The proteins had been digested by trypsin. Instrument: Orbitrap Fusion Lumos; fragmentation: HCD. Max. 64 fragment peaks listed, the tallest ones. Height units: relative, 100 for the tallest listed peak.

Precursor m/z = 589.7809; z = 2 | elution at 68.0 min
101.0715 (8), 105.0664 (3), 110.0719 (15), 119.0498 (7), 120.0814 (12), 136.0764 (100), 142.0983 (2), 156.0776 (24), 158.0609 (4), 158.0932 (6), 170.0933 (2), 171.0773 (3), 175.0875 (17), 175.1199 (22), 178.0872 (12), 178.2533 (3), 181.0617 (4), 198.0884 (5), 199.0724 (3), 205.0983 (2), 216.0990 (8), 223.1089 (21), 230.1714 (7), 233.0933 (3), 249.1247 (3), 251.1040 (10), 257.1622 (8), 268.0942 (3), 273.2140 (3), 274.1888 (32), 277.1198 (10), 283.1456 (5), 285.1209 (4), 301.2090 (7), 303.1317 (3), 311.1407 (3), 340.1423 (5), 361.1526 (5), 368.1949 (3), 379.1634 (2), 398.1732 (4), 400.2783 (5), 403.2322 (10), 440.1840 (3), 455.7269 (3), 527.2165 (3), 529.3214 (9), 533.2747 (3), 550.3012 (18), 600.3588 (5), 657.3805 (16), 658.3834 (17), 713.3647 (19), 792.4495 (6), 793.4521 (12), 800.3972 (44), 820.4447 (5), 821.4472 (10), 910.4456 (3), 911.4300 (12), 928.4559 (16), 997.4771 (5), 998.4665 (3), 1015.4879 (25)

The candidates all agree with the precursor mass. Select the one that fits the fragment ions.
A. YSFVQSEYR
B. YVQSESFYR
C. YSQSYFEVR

Answer: C (YSQSYFEVR). How many b and y ions does each candidate match? 5 for A, 2 for B and 10 for C.

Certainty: 99%
Annotated peaks: 175.1199 -> y1+, 274.1888 -> y2+, 403.2322 -> y3+, 550.3012 -> y4+, 713.3647 -> y5+, 800.3972 -> y6+, 928.4559 -> y7+, 1015.4879 -> y8+, 251.1040 -> b2+, 379.1634 -> b3+, 158.0932 -> y1-NH3+, 257.1622 -> y2-NH3+, 533.2747 -> y4-NH3+, 910.4456 -> y7-H2O+, 911.4300 -> y7-NH3+, 455.7269 -> y7-H2O++, 997.4771 -> y8-H2O+, 998.4665 -> y8-NH3+, 233.0933 -> b2-H2O+, 361.1526 -> b3-H2O+, 223.1089 -> a2+, 198.0884 -> SQ-H2O internal, 216.0990 -> SQ internal, 249.1247 -> FE-CO internal, 277.1198 -> FE internal, 283.1456 -> YF-CO internal, 285.1209 -> SQS-H2O internal, 303.1317 -> SQS internal, 311.1407 -> YF internal, 398.1732 -> SYF internal, 440.1840 -> YFE internal, 527.2165 -> SYFE internal, 101.0715 -> imm Q, 120.0814 -> imm F, 136.0764 -> imm Y